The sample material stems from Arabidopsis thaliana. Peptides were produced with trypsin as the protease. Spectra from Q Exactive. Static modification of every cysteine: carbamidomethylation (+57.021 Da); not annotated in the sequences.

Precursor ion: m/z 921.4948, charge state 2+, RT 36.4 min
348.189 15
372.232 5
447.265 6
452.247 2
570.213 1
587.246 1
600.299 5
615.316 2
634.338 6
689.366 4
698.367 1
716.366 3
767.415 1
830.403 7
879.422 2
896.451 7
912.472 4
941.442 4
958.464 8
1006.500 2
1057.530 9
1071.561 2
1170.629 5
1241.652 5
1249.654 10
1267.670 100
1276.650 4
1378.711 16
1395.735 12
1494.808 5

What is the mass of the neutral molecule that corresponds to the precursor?
The m/z less the proton mass (1.00728), all multiplied by 2, is 1840.975 Da.

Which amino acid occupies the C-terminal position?
K = lysine.

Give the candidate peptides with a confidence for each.
#1 SLFVQPLVQNTNEPQK - 99%

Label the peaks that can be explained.
mz,ion
1267.670,y(11)
1378.711,y(12)-NH3
348.189,b(3)
1395.735,y(12)
1249.654,y(11)-H2O
1057.530,y(9)
958.464,y(8)
830.403,y(7)
634.338,y(11)++
447.265,b(4)
1494.808,y(13)
1170.629,y(10)
372.232,y(3)
941.442,y(8)-NH3
689.366,y(12)-H2O++
912.472,parent-H2O++
716.366,y(6)
615.316,y(5)
698.367,y(12)++